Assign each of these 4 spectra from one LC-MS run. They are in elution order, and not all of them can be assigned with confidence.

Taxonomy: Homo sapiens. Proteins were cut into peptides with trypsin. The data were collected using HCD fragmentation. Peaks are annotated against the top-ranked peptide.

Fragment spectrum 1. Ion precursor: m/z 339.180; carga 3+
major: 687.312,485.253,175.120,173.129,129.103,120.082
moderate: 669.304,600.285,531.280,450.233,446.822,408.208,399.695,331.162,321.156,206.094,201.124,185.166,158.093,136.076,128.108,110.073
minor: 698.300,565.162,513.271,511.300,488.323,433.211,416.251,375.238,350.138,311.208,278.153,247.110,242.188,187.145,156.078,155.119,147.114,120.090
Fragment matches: [(175.120, "y1 +R"), (485.253, "y3 +FY"), (600.285, "y4 +D"), (687.312, "y5 +S"), (408.208, "y6++ +K"), (201.124, "b2 +SL"), (416.251, "b4 +KS"), (531.280, "b5 +D"), (158.093, "y1-NH3"), (321.156, "y2-NH3"), (669.304, "y5-H2O"), (399.695, "y6-NH3++"), (311.208, "b3-H2O"), (513.271, "b5-H2O"), (331.162, "b6-NH3++"), (173.129, "a2"), (242.188, "int. LK"), (350.138, "int. SDF"), (120.082, "imm. F"), (136.076, "imm. Y")]
Top hit: SLKSDFYR [0.99]
Explained intensity: 74%
Source protein: Muskelin (MKLN1, Q9UL63)
Organism: Homo sapiens

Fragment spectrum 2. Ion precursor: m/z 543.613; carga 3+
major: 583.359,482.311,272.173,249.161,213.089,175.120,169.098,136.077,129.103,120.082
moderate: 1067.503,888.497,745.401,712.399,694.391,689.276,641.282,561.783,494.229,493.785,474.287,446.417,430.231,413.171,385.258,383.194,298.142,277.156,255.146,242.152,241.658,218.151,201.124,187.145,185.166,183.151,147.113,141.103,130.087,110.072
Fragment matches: [(175.120, "y1 +R"), (272.173, "y2 +P"), (385.258, "y3 +L"), (482.311, "y4 +P"), (241.658, "y4++"), (583.359, "y5 +T"), (712.399, "y6 +E"), (277.156, "b2 +LY"), (255.146, "y2-NH3"), (694.391, "y6-H2O"), (1067.503, "y9-H2O"), (249.161, "a2"), (141.103, "int. PA-CO"), (169.098, "int. PA"), (383.194, "int. PAVD"), (641.282, "int. PAVDEQ(deam)"), (136.077, "imm. Y")]
Top hit: LYPAVDEQ(deam)ETPLPR [0.98]
Explained intensity: 56%
Source protein: Ran-binding protein 9 (RANBP9, Q96S59)
Organism: Homo sapiens

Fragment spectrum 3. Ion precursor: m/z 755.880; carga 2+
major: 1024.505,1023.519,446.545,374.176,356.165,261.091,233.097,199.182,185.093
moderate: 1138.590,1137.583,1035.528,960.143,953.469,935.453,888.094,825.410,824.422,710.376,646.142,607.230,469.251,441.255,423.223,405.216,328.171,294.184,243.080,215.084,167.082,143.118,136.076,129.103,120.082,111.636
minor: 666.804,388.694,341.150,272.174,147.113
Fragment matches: [(147.113, "y1 +K"), (294.184, "y2 +F"), (423.223, "y3 +E"), (710.376, "y6 +SSL"), (824.422, "y7 +N"), (953.469, "y8 +Q(deam)"), (1024.505, "y9 +A"), (1137.583, "y10 +I"), (261.091, "b2 +EM"), (374.176, "b3 +L"), (129.103, "y1-H2O"), (405.216, "y3-H2O"), (935.453, "y8-H2O"), (243.080, "b2-H2O"), (356.165, "b3-H2O"), (469.251, "b4-H2O"), (233.097, "a2"), (120.082, "imm. F")]
Top hit: EMLIAQ(deam)NSSLEFK [0.65] or EMLIAQN(deam)SSLEFK [0.35]
The site of the modification is ambiguous.
Source protein: E3 ubiquitin-protein transferase RMND5A (RMND5A, Q9H871)
Organism: Homo sapiens

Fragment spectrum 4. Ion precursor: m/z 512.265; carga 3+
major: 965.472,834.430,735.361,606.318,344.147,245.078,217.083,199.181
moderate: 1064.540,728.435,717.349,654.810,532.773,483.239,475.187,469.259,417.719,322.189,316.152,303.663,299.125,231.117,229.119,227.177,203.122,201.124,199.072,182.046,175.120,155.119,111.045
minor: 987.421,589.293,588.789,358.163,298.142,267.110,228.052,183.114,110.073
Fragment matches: [(175.120, "y1 +R"), (322.189, "y2 +F"), (469.259, "y3 +F"), (606.318, "y4 +H"), (303.663, "y4++"), (735.361, "y5 +E"), (834.430, "y6 +V"), (417.719, "y6++"), (965.472, "y7 +M"), (483.239, "y7++"), (1064.540, "y8 +V"), (532.773, "y8++"), (654.810, "y10++ +N(deam)E"), (227.177, "b2 +LL"), (589.293, "y4-NH3"), (717.349, "y5-H2O"), (199.181, "a2"), (201.124, "int. LN(deam)-CO"), (203.122, "int. VM-CO"), (217.083, "int. N(deam)E-CO"), (229.119, "int. LN(deam)"), (231.117, "int. VM"), (245.078, "int. N(deam)E"), (267.110, "int. EH"), (344.147, "int. N(deam)EV"), (358.163, "int. LN(deam)E"), (475.187, "int. N(deam)EVM"), (110.073, "imm. H")]
Top hit: LLN(deam)EVMVEHFFR [0.99]
Explained intensity: 91%
Source protein: E3 ubiquitin-protein transferase RMND5A (RMND5A, Q9H871)
Organism: Homo sapiens